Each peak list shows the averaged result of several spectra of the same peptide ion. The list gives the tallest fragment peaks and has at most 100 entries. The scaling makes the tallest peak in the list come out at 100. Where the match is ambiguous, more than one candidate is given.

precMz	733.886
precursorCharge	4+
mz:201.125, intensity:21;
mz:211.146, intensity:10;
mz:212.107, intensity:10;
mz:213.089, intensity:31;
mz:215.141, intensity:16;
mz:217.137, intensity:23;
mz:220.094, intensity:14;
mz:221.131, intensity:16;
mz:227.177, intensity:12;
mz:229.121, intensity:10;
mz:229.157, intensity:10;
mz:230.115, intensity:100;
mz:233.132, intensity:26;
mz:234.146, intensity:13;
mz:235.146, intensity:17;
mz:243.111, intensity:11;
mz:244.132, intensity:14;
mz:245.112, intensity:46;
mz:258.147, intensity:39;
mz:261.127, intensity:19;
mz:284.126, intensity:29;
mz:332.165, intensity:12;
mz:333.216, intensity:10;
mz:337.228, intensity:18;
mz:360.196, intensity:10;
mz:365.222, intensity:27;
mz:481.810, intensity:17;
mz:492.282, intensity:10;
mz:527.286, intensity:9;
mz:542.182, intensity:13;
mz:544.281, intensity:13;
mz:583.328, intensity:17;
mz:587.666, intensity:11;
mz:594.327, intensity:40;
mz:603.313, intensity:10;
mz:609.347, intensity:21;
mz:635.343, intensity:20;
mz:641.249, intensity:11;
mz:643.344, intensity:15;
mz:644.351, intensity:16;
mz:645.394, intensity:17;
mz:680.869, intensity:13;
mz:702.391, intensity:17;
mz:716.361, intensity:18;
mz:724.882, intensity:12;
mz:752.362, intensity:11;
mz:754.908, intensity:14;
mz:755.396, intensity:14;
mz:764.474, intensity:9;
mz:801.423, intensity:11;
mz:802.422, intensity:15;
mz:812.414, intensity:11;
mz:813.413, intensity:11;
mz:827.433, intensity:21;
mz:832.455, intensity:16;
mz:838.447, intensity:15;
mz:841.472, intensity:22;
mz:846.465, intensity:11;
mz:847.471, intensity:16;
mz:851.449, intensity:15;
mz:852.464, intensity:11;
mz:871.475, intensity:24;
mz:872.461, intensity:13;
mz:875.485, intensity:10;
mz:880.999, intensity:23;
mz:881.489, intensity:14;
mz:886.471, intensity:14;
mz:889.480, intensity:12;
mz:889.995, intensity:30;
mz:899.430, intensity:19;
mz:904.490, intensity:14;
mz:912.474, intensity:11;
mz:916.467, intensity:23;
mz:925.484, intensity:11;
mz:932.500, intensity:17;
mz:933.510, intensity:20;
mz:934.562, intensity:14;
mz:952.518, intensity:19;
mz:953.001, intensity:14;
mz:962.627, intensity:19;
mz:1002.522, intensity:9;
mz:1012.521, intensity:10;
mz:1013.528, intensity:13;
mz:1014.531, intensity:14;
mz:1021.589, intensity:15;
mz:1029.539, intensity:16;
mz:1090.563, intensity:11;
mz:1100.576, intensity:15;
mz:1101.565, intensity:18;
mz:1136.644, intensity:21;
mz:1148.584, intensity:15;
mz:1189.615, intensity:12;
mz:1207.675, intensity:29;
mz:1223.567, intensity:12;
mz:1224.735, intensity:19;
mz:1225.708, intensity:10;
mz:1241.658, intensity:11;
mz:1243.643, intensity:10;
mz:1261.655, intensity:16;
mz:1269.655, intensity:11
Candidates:
- SLGGIKDMGGLPDALFVIDADHEHIAIK - probable, 90%
PTMs: none | Formula: C131H210N34O40S | Monoisotopic mass: 2931.5164 Da | From protein: Small ribosomal subunit protein uS2 (rpsB, P0A7V0) | Position in protein: 147-174 | Organism: Escherichia coli
Ions assigned: 847.471: y7 | 1148.584: y10 | 1261.655: y11 | 680.869: y12++ | 846.465: y15++ | 952.518: y17++ | 635.343: y17+++ | 201.125: b2 | 258.147: b3 | 802.422: b8 | 916.467: b10 | 1029.539: b11 | 1241.658: b13 | 1243.643: y11-H2O | 899.430: b10-NH3 | 1012.521: b11-NH3 | 827.433: b17-H2O++

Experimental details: Species of origin: Escherichia coli. Fragmentation | HCD.